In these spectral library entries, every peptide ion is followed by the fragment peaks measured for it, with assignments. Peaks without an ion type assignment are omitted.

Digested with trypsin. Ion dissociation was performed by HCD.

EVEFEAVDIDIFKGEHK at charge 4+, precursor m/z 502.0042
	147.113|78 y1
	201.123|999 a2
	211.107|156 b2-H2O
	229.117|349 b2
	266.161|105 y2-H2O
	284.170|162 y2
	340.150|140 b3-H2O
	344.145|252 internal DID
	348.154|67 internal FEA
	358.161|85 b3
	452.224|73 y4-H2O
	470.235|166 y4
	598.331|100 y5
	745.400|166 y6
	973.513|109 y8
Assignment confidence: confident

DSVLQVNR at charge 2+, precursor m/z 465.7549
	72.081|679 imm(V)
	84.045|98 imm(Q-NH3)
	86.097|999 imm(L/I)
	87.056|45 imm(N)
	88.040|65 a1
	101.071|59 imm(Q)
	112.087|43 imm(R-NH3)
	175.072|78 a2
	175.119|224 y1
	203.066|77 b2
	242.150|42 internal LQ
	272.135|46 y2-NH3
	284.124|111 b3-H2O
	388.231|65 y3
	516.289|114 y4
	629.373|149 y5
Assignment confidence: confident

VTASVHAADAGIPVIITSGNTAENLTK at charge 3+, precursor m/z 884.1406
	201.123|179 b2
	230.149|191 y2-H2O
	244.091|231 internal DAG
	248.161|419 y2
	310.212|794 internal IPV
	341.183|230 b4-H2O
	475.289|334 y4
	595.320|330 b6
	666.355|259 b7
	675.365|191 y6
	737.382|223 b8
	852.428|182 b9
	947.470|324 y9
	980.480|731 b11
	1034.501|276 y10
	1093.566|999 b12
	1135.550|355 y11
Assignment confidence: confident

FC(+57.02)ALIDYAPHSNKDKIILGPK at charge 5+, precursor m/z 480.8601
	226.154|128 y2-H2O
	244.165|346 y2
	280.111|142 a2
	301.186|532 y3
	308.106|549 b2
	345.159|125 internal C(+57.02)AL
	379.143|999 b3
	414.271|297 y4
	450.600|144 y12+++
	464.232|150 a4
	492.227|183 b4
	527.354|215 y5
	606.872|119 y11++
	640.440|163 y6
	666.396|113 y12-H2O++
	675.398|249 y12++
	723.925|172 y13++
	1212.737|122 y11
Assignment confidence: confident

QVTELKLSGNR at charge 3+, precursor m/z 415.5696
	86.097|999 imm(L/I)
	101.072|160 a1
	102.055|205 imm(E)
	112.087|117 imm(R-NH3)
	158.093|153 y1-NH3
	175.119|453 y1
	200.140|246 a2
	203.103|266 internal TE-CO
	210.124|246 b2-H2O
	213.087|85 internal TE-H2O
	231.098|390 internal TE
	242.186|135 internal LK
	272.136|86 y2-NH3
	311.174|106 b3-H2O
	312.156|106 b3-NH3
	337.702|134 y6++
	346.184|206 y3
	433.216|922 y4
	440.215|255 b4-H2O
	546.301|855 y5
	674.395|271 y6
	787.478|139 y7
Assignment confidence: confident